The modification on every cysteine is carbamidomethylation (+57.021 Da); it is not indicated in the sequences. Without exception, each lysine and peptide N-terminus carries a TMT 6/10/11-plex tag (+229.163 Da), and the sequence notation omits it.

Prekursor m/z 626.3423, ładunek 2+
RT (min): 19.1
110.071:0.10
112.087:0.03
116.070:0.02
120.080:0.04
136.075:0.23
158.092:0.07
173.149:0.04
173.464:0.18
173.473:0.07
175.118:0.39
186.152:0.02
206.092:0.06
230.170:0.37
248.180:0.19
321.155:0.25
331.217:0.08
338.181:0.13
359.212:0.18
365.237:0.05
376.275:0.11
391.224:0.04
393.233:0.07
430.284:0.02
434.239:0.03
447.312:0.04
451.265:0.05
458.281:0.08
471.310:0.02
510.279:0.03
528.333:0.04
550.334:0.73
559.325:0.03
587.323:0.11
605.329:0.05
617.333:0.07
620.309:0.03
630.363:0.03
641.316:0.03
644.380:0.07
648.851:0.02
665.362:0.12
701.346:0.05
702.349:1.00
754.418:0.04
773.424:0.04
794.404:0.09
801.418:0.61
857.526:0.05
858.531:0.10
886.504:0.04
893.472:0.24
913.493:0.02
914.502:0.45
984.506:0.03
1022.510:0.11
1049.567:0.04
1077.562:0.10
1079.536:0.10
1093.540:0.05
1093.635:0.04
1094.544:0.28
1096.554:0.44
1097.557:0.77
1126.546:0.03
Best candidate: EVEDVIYR
Confidence: 99%
Molecular formula: C53[13C]4H91N12[15N]O18 | Calculated mass: 1250.6710 Da | Backbone bonds with an ion: 7 of 7 | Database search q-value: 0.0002 | Protein's organism: Chaetomium thermophilum | Observed mass: 1250.670 Da | Stretches of unproven order: none
Peak annotations:
y1	175.118
y2	338.181
y3	451.265
y4	550.334
y5	665.362
y6	794.404
y7	893.472
b1	359.212
b2	458.281
b3	587.323
b4	702.349
b5	801.418
b6	914.502
b7	1077.562
y1-NH3	158.092
y2-NH3	321.155
y3-NH3	434.239
a1	331.217
a2	430.284
a3	559.325
a5	773.424
a6	886.504
a7	1049.567
parent-H2O^2	617.333
imm. R-NH3	112.087
imm. Y	136.075
cleaved tag	230.170

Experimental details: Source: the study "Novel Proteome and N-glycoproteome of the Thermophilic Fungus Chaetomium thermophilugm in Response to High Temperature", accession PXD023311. Taxon: Thermochaetoides thermophila. Sample conditions: strain: CGMCC 3.17990; material: mycelium; medium: CCM medium; time: 3 days growth; temperature: 30, 50 and 55 °C mixed in one TMT set; fraction: 3. Protein digestion was performed with trypsin. Peptides were fragmented with HCD and the spectra were recorded on Q Exactive Plus.